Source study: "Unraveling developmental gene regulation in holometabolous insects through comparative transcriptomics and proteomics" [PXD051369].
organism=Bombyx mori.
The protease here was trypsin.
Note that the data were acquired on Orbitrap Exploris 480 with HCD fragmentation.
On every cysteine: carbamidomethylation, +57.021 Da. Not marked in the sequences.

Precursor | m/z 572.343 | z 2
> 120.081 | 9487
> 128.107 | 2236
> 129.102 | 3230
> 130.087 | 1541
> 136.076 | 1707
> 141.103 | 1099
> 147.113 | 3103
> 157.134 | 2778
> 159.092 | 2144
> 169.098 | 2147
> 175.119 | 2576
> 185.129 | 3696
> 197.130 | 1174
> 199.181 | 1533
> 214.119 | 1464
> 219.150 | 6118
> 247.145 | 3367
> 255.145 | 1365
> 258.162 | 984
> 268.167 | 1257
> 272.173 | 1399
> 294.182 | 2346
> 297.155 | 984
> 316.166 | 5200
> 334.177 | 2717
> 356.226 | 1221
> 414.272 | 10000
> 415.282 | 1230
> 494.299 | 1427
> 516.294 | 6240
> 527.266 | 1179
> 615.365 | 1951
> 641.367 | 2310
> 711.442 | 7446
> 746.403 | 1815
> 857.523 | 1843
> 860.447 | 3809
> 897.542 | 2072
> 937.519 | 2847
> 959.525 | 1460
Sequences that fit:
1. VFSVPTVPGLK (99%)
Theoretical neutral mass: 1142.6699 Da
Matched intensity: 51%
Backbone bonds with an ion: 5 of 10
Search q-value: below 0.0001
Stretches of unproven order: V1-F2, P5-V7, P8-L10
Interpreted peaks:
414.272: y4
120.081: imm. F
711.442: y7
219.150: a2
316.166: b3-H2O
247.145: b2
129.102: y1-H2O
147.113: y1
334.177: b3
897.542: y9
130.087: y1-NH3
268.167: int(PGL)
356.226: y7++
197.130: int(VP)